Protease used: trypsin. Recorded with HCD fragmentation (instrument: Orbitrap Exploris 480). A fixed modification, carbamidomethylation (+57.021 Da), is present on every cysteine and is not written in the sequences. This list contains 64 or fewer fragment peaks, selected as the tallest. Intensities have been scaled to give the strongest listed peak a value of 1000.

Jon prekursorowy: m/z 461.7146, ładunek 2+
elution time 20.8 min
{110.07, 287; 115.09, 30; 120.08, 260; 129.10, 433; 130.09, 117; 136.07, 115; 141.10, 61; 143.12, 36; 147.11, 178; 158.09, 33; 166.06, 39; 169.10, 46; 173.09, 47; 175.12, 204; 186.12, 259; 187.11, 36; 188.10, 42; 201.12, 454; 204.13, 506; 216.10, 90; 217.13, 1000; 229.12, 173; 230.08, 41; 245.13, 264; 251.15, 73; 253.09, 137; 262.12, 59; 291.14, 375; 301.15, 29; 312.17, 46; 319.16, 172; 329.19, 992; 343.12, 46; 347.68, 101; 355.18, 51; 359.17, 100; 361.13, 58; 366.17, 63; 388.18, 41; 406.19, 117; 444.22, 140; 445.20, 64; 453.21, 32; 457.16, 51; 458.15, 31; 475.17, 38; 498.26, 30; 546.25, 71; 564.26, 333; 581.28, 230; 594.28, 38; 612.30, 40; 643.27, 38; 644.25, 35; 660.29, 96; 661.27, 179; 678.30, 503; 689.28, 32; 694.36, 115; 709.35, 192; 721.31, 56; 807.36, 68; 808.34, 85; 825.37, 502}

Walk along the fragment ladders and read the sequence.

Precursor: m/z 461.7146; charge: 2+; neutral mass: 921.415 Da.

With water plus a proton (19.018) as the starting point, the y ladder from the C-terminus reads:
y1 147.11: +128.09 = K
y2 204.13: +57.02 = G
y3 319.16: +115.03 = D
y4 406.19: +87.03 = S
y6 564.26: +158.07 = a gap that could be A + S, or G + T
y7 678.30: +114.04 = N
y8 825.37: +147.07 = F
Delta mass, final y ion to intact peptide (MH+): 97.05 = P

b ladder as read from the N-terminus, with a proton (1.007) as the base:
b2 245.13: +244.12 = a gap that could be F + P, or L/I + M
b3 359.17: +114.04 = N

Partial sequence: PFN<gap 158.07>SDGK.

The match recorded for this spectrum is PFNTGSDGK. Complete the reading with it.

TG accounts for the 158.07 gap (calc. 158.069).
The whole peptide comes to 921.419 Da, against 921.415 measured.

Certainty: near certain, 99%
Ion assignments: {"147.11": "y1 +K", "204.13": "y2 +G", "319.16": "y3 +D", "406.19": "y4 +S", "564.26": "y6 +TG", "678.30": "y7 +N", "825.37": "y8 +F", "245.13": "b2 +PF", "359.17": "b3 +N", "129.10": "y1-H2O", "130.09": "y1-NH3", "186.12": "y2-H2O", "187.11": "y2-NH3", "301.15": "y3-H2O", "388.18": "y4-H2O", "445.20": "y5-H2O", "546.25": "y6-H2O", "660.29": "y7-H2O", "661.27": "y7-NH3", "807.36": "y8-H2O", "808.34": "y8-NH3", "217.13": "a2", "188.10": "NT-CO internal", "216.10": "NT internal", "262.12": "FN internal", "361.13": "TGSD internal", "120.08": "imm F"}